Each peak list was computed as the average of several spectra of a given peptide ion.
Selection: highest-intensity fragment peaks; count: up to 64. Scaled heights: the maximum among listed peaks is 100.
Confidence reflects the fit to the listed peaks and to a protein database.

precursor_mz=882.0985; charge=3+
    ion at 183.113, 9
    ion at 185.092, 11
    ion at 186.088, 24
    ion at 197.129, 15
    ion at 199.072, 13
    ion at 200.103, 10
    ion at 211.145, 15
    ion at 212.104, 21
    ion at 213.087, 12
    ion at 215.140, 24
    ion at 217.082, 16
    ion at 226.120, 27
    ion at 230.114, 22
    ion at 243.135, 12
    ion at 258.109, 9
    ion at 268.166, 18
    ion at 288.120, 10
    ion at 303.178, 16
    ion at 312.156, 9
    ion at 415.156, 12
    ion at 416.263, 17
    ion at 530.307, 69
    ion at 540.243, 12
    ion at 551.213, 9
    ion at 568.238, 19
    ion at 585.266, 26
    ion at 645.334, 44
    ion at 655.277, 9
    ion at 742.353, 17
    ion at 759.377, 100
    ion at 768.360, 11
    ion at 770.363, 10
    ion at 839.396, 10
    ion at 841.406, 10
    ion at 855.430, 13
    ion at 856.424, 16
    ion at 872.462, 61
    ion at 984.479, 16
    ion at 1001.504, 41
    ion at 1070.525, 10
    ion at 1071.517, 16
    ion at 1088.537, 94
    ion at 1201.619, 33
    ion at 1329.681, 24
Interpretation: NANDGISLAQTTEGALSEINN(+0.98)NLQR
Reliability: 85%
Competing matches: NANDGISLAQTTEGALSEINNN(+0.98)LQR 10%
Same sequence; the site is what is uncertain.
Formula: C107H178N34O44
Matched intensity: 84%
Order not shown by the fragments: N1-A2, N3-D4, G5-I6, S7-A9, T11-E13, G14-A15, Q24-R25
Ions assigned, assuming the first:
    ion at 183.113, 9 <?>
    ion at 185.092, 11 <?>
    ion at 186.088, 24 <b2>
    ion at 197.129, 15 <?>
    ion at 199.072, 13 <internal-SE-H2O>
    ion at 200.103, 10 <internal-AQ>
    ion at 211.145, 15 <?>
    ion at 212.104, 21 <internal-QT-H2O>
    ion at 213.087, 12 <?>
    ion at 215.140, 24 <internal-EI-CO>
    ion at 217.082, 16 <internal-SE>
    ion at 226.120, 27 <?>
    ion at 230.114, 22 <internal-QT>
    ion at 243.135, 12 <internal-EI>
    ion at 258.109, 9 <internal-EGA>
    ion at 268.166, 18 <?>
    ion at 288.120, 10 <internal-TEG>
    ion at 303.178, 16 <y2>
    ion at 312.156, 9 <?>
    ion at 415.156, 12 <b4>
    ion at 416.263, 17 <y3>
    ion at 530.307, 69 <y4>
    ion at 540.243, 12 <?>
    ion at 551.213, 9 <?>
    ion at 568.238, 19 <b6-NH3>
    ion at 585.266, 26 <b6>
    ion at 645.334, 44 <y5>
    ion at 655.277, 9 <b7-NH3>
    ion at 742.353, 17 <y6-NH3>
    ion at 759.377, 100 <y6>
    ion at 768.360, 11 <b8-NH3>
    ion at 770.363, 10 <?>
    ion at 839.396, 10 <b9-NH3>
    ion at 841.406, 10 <?>
    ion at 855.430, 13 <y7-NH3>
    ion at 856.424, 16 <b9>
    ion at 872.462, 61 <y7>
    ion at 984.479, 16 <b10>
    ion at 1001.504, 41 <y8>
    ion at 1070.525, 10 <y9-H2O>
    ion at 1071.517, 16 <y9-NH3>
    ion at 1088.537, 94 <y9>
    ion at 1201.619, 33 <y10>
    ion at 1329.681, 24 <y12>

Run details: Sample source (organism): Escherichia coli. Fragmented using HCD.